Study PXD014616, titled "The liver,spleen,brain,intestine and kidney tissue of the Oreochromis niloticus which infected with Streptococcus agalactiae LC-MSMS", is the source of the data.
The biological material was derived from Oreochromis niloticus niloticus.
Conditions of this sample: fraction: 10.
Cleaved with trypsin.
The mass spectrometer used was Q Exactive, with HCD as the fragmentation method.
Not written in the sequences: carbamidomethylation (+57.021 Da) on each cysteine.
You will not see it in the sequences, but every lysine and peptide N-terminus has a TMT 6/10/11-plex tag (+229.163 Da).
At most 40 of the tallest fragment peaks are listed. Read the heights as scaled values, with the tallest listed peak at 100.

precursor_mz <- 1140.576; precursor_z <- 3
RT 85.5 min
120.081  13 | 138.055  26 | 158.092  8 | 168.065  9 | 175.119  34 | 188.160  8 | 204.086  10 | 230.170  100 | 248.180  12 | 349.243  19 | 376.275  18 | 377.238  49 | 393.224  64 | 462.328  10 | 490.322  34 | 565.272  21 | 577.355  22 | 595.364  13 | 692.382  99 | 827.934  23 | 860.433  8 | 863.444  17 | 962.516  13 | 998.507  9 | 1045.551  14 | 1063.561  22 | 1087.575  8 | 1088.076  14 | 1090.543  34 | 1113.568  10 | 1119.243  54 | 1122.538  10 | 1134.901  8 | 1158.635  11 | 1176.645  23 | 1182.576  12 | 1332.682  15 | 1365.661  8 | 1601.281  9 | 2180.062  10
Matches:
#1 FLSN[Deamidated]GNVTIPGQQDKDLFTETM[Oxidation]DAFR, 65%
#2 FLSN[Deamidated]GNVTIP[Oxidation]GQQDKDLFTETMDAFR, 25%
The site of the modification is ambiguous.
Source protein: Myosin-9 (MYH9, A0A669EBV6); Species: Oreochromis niloticus; Precursor neutral mass: 3418.706 Da
Fragment ions under the best match: [(120.081, "imm(F)"), (158.092, "y1-17"), (175.119, "y1"), (230.170, "cleaved tag"), (349.243, "a1"), (377.238, "b1"), (393.224, "y3"), (462.328, "a2"), (490.322, "b2"), (577.355, "b3"), (692.382, "b4"), (863.444, "b6"), (962.516, "b7"), (1045.551, "b8-18"), (1063.561, "b8"), (1087.575, "b16(2+)"), (1088.076, "b16(2+)+i"), (1090.543, "y17-64(2+)"), (1119.243, "precursor-64(3+)"), (1122.538, "y17(2+)"), (1134.901, "precursor-17(3+)"), (1158.635, "b9-18"), (1176.645, "b9"), (1182.576, "y10-64")]